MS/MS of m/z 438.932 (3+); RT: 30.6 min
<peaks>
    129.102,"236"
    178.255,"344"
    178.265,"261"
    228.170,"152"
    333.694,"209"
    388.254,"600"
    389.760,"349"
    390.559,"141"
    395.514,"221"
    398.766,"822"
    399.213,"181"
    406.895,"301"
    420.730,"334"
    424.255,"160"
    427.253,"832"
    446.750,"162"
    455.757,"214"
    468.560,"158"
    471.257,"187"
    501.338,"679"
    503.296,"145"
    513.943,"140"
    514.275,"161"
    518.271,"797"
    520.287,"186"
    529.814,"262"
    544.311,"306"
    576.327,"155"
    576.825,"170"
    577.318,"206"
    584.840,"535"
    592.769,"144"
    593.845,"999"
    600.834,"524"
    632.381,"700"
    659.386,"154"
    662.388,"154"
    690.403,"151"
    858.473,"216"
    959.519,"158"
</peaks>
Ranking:
1. KVKTPEMIIQK - confident, 99%
PTMs: none
Elemental formula: C59H107N15O16S
Share of listed intensity explained: 47%
Bonds covered: 8 of 10
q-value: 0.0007
Protein match: Neuroblast differentiation-associated protein AHNAK (AHNAK, Q09666)
Precursor neutral mass: 1313.774 Da
Order not fixed by the main ion series: P5-E6, I9-Q10
Fragment ions: 593.845: y10 2+, 632.381: y5, 501.338: y4, 388.254: y3, 584.840: b10 2+, 420.730: y7-H2O 2+, 544.311: y9 2+, 129.102: y1-H2O, 858.473: y7, 455.757: b8-NH3 2+, 333.694: b6-NH3 2+, 471.257: y8-H2O 2+, 399.213: b7-NH3 2+, 576.825: b10-NH3 2+ isotope, 959.519: y8, 576.327: b10-NH3 2+, 228.170: b2

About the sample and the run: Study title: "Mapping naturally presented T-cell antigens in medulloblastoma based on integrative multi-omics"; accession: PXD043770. Material from Homo sapiens was analysed. Recorded for this sample: material: brain tumor tissue; clinical group: medulloblastoma; extract: HLA class I immunoprecipitation (W6/32). No digest: the peptides were measured without adding a protease. The instrument was Orbitrap Fusion Lumos, and the fragmentation method was CID.